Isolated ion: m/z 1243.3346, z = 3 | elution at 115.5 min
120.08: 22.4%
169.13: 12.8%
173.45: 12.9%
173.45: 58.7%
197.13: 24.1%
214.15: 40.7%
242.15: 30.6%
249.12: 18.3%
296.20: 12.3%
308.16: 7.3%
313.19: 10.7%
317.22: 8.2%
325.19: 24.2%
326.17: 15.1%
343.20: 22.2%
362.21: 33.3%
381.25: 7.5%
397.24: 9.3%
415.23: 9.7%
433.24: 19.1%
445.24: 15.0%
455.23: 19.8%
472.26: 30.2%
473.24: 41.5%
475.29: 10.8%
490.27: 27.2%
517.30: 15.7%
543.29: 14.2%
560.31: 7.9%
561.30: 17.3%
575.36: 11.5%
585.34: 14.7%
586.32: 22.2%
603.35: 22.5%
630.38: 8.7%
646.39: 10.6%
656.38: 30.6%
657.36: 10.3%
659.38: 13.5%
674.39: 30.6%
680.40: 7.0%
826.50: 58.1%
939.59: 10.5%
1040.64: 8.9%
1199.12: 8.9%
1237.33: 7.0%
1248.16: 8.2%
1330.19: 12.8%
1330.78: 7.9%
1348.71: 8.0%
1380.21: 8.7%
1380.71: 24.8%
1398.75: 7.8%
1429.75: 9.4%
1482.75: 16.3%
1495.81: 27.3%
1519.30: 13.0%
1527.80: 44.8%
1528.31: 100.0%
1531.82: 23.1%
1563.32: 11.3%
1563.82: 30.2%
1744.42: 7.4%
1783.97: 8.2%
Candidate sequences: {"QITFLAPVVTYVM[Oxidation]TFFAGTGHTAFATLPVIAEVAK": "90%"}
Modifications: oxidation on M13; Elemental formula: C177H271N39O47S; Theoretical neutral mass: 3726.9735 Da; Explained intensity: 78%; Source protein: C4-dicarboxylate transporter DcuA (dcuA, A0AA86ANN6); Position in protein: 87-121; Measured neutral mass: 3726.982 Da; Residues whose order the peaks leave open: Q1-I2, P7-V8, T10-Y11, V12-A25, P28-V29, A31-E32, V33-K35
Fragment ions: y(29) 2+ iso1 at 1528.31 | y(8) at 826.50 | y(29) 2+ at 1527.80 | b(4)-NH3 at 473.24 | a(2) at 214.15 | internal ITF at 362.21 | b(2) at 242.15 | b(6)-H2O at 656.38 | b(6) at 674.39 | b(4)-H2O at 472.26 | b(14)-NH3 at 1563.82 | y(29)-CH4SO 2+ at 1495.81 | b(4) at 490.27 | y(26) 2+ iso1 at 1380.71 | b(3)-H2O at 325.19 | internal PV at 197.13 | b(5) at 603.35 | immonium F at 120.08 | b(3) at 343.20 | b(5)-NH3 at 586.32 | internal TFLA at 433.24 | internal TF at 249.12 | y(5) at 517.30 | b(3)-NH3 at 326.17 | b(5)-H2O at 585.34 | internal PVVTYV at 659.38 | y(29)-NH3 2+ at 1519.30 | internal PV-CO at 169.13 | internal PVV at 296.20 | a(5) at 575.36 | y(30) 2+ at 1563.32 | internal ITFL at 475.29 | a(6) at 646.39 | y(9) at 939.59 | b(6)-NH3 at 657.36 | y(27) 2+ at 1429.75 | internal PVVT at 397.24 | y(10) at 1040.64 | y(6) at 630.38 | y(26) 2+ at 1380.21 | y(3) at 317.22 | y(24) 2+ at 1248.16 | internal PVVTY at 560.31 | internal LAPV at 381.25 | parent-H2O 3+ at 1237.33

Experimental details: The study's record names Sulfurospirillum multivorans and Sulfurospirillum cavolei NBRC 109482. Sample details: material: cells; extract: crude extract, short SDS gel cleanup. Proteolysis was carried out with trypsin. How were the spectra acquired? On Orbitrap Fusion, using HCD.